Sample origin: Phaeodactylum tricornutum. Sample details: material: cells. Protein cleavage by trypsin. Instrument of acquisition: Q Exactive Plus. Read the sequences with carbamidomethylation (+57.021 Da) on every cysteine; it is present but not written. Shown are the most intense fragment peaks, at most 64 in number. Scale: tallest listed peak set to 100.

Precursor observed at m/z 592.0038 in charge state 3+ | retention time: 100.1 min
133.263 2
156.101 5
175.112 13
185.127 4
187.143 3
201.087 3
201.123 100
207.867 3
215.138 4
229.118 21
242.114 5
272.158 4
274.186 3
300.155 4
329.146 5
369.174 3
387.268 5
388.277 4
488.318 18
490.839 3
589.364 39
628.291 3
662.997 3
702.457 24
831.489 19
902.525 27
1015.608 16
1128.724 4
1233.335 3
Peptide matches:
* DIASTSALLAELTTLVR (0.99)
PTMs: none | Molecular formula: C77H136N20O27 | Calculated mass: 1772.9884 Da | Precursor mass error: +0.7 ppm | Bond coverage: 10 of 16 | Species: Phaeodactylum tricornutum | Order not fixed by the main ion series: D1-I2, S4-L8, V16-R17
Assigned peaks: internal-IA (185.13), internal-LT-CO (187.14), internal-AE (201.09), a2 (201.12), internal-LT (215.14), b2 (229.12), a3 (272.16), y2 (274.19), b3 (300.16), b4-H2O (369.17), y3 (387.27), y4 (488.32), y5 (589.36), b7-H2O (628.29), y6 (702.46), y7 (831.49), y8 (902.53), y9 (1015.61)